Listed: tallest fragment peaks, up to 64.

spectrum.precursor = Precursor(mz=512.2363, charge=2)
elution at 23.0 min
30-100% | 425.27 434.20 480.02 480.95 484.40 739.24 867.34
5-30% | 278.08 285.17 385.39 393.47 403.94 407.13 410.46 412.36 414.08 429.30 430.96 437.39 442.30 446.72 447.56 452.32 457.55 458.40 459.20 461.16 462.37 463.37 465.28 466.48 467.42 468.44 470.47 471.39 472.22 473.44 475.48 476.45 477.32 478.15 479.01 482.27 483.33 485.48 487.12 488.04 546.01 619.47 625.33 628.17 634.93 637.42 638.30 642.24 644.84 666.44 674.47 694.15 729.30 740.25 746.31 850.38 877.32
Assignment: GVQNM[Oxidation]AEMK
Assignment confidence: very high, 99%
Next best: none
Chemical formula: C40H70N12O15S2
Share of listed intensity explained: 35%
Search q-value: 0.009
Precursor neutral mass: 1022.458 Da
Annotation: 434.20: y7++ | 739.24: y6 | 425.27: y7-H2O++ | 867.34: y7 | 746.31: b7 | 278.08: y2 | 478.15: y4 | 740.25: y6 M+1 | 285.17: b3 | 877.32: b8 | 461.16: y4-NH3 | 625.33: y5 | 407.13: y3

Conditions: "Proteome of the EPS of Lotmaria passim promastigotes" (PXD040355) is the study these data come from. Conditions of this sample: organism: Lotmaria passim; material: extracellular polymeric substances with extracellular vesicles from promastigotes; time: late-log phase; extract: 100,000 x g ultracentrifugation pellet, in-gel trypsin digest. Enzymatic digestion was performed using trypsin. Instrument used: LTQ Orbitrap Velos. Fragmentation used: CID. MS2 resolution: low (0.5 m/z tolerance).